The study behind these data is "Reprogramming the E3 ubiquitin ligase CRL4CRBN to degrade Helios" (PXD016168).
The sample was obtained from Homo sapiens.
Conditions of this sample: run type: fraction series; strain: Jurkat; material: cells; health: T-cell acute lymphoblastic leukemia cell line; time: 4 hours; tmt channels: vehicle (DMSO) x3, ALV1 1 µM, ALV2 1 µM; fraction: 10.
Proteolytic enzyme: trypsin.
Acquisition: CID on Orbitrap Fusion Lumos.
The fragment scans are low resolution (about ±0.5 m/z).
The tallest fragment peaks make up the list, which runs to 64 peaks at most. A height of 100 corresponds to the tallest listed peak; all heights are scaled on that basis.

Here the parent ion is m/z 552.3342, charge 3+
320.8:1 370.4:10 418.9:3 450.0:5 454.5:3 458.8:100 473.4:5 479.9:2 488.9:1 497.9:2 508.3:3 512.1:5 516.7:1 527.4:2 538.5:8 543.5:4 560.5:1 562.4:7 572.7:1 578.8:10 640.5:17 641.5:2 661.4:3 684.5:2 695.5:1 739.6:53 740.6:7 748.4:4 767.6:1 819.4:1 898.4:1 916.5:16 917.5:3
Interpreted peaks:
370.4,b5²⁺
418.9,b6²⁺
450.0,y8-H2O²⁺
454.5,b7²⁺
458.8,y8²⁺
508.3,y9²⁺
527.4,b3
538.5,b9-H2O²⁺
562.4,y4
640.5,b4
641.5,b4+i
661.4,y5
739.6,b5
740.6,b5+i
748.4,y6
819.4,y7
916.5,y8
917.5,y8+i
Candidates, best first:
  [TMT6plex]-ALLLVPASVNC[Carbamidomethyl]LR (0.99)
Formula: C71[13C]4H132N19[15N]O19S
Precursor mass error: +0.3 ppm
Intensity explained: 86%
Bond coverage: 7 of 12
Protein: Nucleoporin NUP188 (NUP188, Q5SRE5)
Taxon: Homo sapiens